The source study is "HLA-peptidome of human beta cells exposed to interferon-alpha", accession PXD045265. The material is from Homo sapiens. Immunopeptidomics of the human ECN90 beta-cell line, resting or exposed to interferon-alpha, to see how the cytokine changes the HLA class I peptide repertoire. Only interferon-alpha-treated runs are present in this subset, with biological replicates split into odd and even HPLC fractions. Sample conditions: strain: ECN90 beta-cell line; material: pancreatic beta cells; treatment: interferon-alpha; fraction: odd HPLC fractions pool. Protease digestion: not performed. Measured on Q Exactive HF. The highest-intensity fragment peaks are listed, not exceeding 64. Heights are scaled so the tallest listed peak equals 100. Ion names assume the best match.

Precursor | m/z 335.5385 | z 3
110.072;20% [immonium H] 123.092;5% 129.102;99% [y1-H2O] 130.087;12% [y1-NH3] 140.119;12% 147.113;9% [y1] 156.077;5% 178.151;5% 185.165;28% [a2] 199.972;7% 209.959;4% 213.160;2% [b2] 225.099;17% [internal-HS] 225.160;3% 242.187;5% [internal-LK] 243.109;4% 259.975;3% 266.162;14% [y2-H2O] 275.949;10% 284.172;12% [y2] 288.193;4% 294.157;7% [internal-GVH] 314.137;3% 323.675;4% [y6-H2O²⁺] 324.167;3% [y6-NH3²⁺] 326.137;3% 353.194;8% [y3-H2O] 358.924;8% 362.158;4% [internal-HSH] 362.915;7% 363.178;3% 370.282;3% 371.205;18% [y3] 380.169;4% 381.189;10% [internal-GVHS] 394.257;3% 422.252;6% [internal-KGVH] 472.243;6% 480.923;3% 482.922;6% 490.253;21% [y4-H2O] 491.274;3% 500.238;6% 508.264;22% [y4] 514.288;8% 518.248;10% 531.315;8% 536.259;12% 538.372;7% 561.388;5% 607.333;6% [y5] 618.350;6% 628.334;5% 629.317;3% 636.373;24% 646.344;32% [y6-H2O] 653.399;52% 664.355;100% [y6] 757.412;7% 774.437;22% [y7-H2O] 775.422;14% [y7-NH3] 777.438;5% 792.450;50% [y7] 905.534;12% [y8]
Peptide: VLKGVHSHK
Reliability: very strong, 99%
Intensity explained: 67%; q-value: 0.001; Source protein: Large ribosomal subunit protein uL23 (RPL23A, P62750); Residues: 28-36; Species: Homo sapiens; Order not shown by the fragments: none